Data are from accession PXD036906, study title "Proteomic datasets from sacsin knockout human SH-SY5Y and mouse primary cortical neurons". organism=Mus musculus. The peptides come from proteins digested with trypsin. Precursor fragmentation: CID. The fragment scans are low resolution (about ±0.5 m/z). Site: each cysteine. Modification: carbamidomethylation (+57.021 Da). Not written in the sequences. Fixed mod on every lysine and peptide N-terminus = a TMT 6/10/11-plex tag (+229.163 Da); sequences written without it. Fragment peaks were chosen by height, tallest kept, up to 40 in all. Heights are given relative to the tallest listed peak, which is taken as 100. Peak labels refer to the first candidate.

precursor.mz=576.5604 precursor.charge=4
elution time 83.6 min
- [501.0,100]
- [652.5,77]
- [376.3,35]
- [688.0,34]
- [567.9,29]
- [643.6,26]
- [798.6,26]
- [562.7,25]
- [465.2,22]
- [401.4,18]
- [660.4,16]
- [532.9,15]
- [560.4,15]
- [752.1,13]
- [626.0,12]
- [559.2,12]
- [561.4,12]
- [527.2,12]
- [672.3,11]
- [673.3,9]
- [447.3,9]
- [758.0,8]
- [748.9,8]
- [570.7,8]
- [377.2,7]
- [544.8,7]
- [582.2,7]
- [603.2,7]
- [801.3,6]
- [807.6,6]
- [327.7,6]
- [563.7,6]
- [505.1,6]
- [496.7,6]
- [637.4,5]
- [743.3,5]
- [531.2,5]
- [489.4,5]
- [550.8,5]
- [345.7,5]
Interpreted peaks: 376.3: y1 | 447.3: y2 | 345.7: y4++ | 527.2: y7++ | 570.7: y8++ | 652.5: y9++ | 688.0: y10++ | 752.1: y11++ | 559.2: b3 | 672.3: b4 | 801.3: b5 | 501.0: b7++ | 582.2: b8++ | 626.0: b9++ | 758.0: b11++ | 748.9: b11-H2O++ | 798.6: b12-H2O++ | 531.2: a3 | 377.2: y1 isotope
First choice: DLTLEQAYSYTVENAK
Confidence in the match: near certain, 99%
Runners-up: nothing close
Mods: only the fixed ones; Theoretical neutral mass: 2302.2098 Da; Mass error: +1.2 ppm; Cleavages seen: 11 of 15; Protein match: Tryptophan--tRNA ligase, cytoplasmic (Wars1, P32921); Residues: 209-224; Protein's organism: Mus musculus; Order not fixed by the main ion series: D1-T3, Y10-T11, E13-N14